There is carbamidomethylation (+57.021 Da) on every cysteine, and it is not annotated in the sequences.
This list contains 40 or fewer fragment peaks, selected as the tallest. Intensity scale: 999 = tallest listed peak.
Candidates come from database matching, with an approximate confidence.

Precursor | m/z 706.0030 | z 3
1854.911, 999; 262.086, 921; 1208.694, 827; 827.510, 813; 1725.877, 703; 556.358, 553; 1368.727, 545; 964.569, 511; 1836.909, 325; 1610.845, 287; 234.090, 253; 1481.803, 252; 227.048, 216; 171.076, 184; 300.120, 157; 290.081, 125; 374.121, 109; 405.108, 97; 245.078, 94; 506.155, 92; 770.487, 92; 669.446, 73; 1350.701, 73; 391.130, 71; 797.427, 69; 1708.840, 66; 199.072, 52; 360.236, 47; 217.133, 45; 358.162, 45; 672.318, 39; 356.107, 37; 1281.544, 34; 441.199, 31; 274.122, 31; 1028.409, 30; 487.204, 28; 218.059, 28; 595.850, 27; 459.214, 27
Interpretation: TCEDELCPFHGTLPVRGK, 0.99
Modifications: only the fixed ones | Formula: C90H142N26O29S2 | Mass error: -0.3 ppm | Explained intensity: 90% | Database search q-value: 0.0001 | Source protein: Small ribosomal subunit protein uS17 (rps17p, A0A060HH64) | Protein's organism: Nitrososphaera viennensis | Measured neutral mass: 2114.987 Da | Order not fixed by the main ion series: P8-F9, P14-V15, R16-K18
Peak labels: y16+ at 1854.911, b2+ at 262.086, y11+ at 1208.694, y8+ at 827.510, y15+ at 1725.877, y5+ at 556.358, y12+ at 1368.727, y9+ at 964.569, y16-H2O+ at 1836.909, y14+ at 1610.845, a2+ at 234.090, y13+ at 1481.803, CE internal at 290.081, EDE internal at 374.121, CED internal at 405.108, ED internal at 245.078, b4+ at 506.155, y7+ at 770.487, y6+ at 669.446, y12-H2O+ at 1350.701, b3+ at 391.130, y15-NH3+ at 1708.840, y3+ at 360.236, DEL internal at 358.162, y17+++ at 672.318, EDE-H2O internal at 356.107, LC internal at 274.122, EDEL internal at 487.204, y11-H2O++ at 595.850

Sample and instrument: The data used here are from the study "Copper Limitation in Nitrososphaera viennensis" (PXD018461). This sample is of Nitrososphaera viennensis EN76 origin. The peptides come from proteins digested with trypsin. Tandem mass spectra were obtained on Q Exactive Plus. Fragment m/z values are singly charged equivalents where a charge could be assigned, and as recorded otherwise.